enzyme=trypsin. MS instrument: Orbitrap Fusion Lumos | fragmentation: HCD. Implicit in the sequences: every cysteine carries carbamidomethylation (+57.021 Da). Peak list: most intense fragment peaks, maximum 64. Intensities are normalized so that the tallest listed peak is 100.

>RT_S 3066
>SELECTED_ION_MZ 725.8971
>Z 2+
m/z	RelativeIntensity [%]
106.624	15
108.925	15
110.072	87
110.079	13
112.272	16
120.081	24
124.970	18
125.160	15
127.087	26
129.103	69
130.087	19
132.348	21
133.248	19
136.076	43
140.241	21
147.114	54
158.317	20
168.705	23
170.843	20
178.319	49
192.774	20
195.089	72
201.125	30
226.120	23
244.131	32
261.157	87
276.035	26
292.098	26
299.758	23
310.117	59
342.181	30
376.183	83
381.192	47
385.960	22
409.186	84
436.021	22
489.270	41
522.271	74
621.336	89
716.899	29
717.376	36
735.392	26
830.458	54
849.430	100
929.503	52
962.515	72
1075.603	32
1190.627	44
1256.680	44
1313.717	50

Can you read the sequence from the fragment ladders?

The neutral mass calculated from the precursor m/z 725.8971 and charge 2+ is 1449.780 Da.

y series | from C-terminus | start H2O + H+ (19.018):
y1 147.114: +128.096 = K
y2 261.157: +114.043 = N
y3 376.183: +115.026 = tentatively D
y4 489.270: +113.087 = L/I
y(n) 929.503: +440.233 = an open gap
y(n) 1256.680: +327.177 = an open gap
y(n) 1313.717: +57.037 = G
Interval from the last y ion to the full peptide (MH+): 137.07 = H

b fragments, read from the N-terminus, starting with one proton (1.007):
b2 195.089: +194.082 = a gap that could be G + H
b3 310.117: +115.028 = D
b4 409.186: +99.069 = V
b5 522.271: +113.085 = L/I
b6 621.336: +99.065 = V
b7 735.392: +114.056 = N
b8 849.430: +114.038 = N
b9 962.515: +113.085 = L/I
b10 1075.603: +113.088 = L/I
b11 1190.627: +115.024 = tentatively D
MH+ less water exceeds the last b ion by 242.15, corresponding to a gap that could be K + N

These singly charged ions give only part of the sequence: HGDVLVNNLL[115.024]NK. L stands for leucine or isoleucine, which have the same mass.

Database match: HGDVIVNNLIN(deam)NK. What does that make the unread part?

115.024 Da is N(deam), whose residues add up to 115.027.
The whole peptide comes to 1449.758 Da, against 1449.780 measured.

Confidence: secure, 99%
Fragment assignments: 147.11 y1+ | 261.16 y2+ | 376.18 y3+ | 489.27 y4+ | 929.50 y8+ | 1256.68 y11+ | 1313.72 y12+ | 195.09 b2+ | 310.12 b3+ | 409.19 b4+ | 522.27 b5+ | 621.34 b6+ | 735.39 b7+ | 849.43 b8+ | 962.52 b9+ | 1075.60 b10+ | 1190.63 b11+ | 129.10 y1-H2O+ | 130.09 y1-NH3+ | 244.13 y2-NH3+ | 381.19 a4+ | 717.38 p-NH3++ | 342.18 NNL internal | 110.07 immonium H